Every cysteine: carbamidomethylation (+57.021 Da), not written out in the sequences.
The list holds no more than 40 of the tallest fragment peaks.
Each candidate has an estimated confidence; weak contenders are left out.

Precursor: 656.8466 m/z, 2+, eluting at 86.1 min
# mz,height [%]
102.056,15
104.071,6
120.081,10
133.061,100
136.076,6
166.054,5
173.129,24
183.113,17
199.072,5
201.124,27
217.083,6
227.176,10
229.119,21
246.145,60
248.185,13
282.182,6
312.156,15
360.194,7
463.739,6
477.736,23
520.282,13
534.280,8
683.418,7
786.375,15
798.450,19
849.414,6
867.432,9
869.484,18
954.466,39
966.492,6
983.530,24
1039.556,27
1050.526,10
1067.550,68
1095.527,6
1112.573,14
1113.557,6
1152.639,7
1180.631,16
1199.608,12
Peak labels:
y1 +N: 133.061
y2 +L: 246.145
y6: 683.418
y7 +D: 798.450
y8 +A: 869.484
y9 +N: 983.530
y10 +E: 1112.573
y11 +S: 1199.608
b2 +LS: 201.124
b7: 786.375
b9 +PA: 954.466
b9++: 477.736
b10 +I: 1067.550
b10++: 534.280
b11 +L: 1180.631
y2-NH3: 229.119
b2-H2O: 183.113
b3-H2O: 312.156
b10-NH3: 1050.526
a2: 173.129
a10: 1039.556
a11: 1152.639
int SE-H2O: 199.072
int SE: 217.083
int IL: 227.176
int PAI: 282.182
imm E: 102.056
Match: LSENADRPAILN, probability 99%
Formula: C55H93N17O20
Theoretical neutral mass: 1311.6783 Da
Error: +0.3 ppm
Share of listed intensity explained: 86%
Protein match: Serine decarboxylase (AXG93_1420s1010, A0A176VWP5)
Protein positions: 262-273
Species: Marchantia polymorpha
Measured neutral mass: 1311.679 Da
Residues whose order the peaks leave open: P8-A9

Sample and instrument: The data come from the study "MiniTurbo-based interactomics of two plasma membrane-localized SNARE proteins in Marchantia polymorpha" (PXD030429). organism=Marchantia polymorpha. The proteins underwent trypsin digestion. Note that the data were acquired on Q Exactive with HCD fragmentation.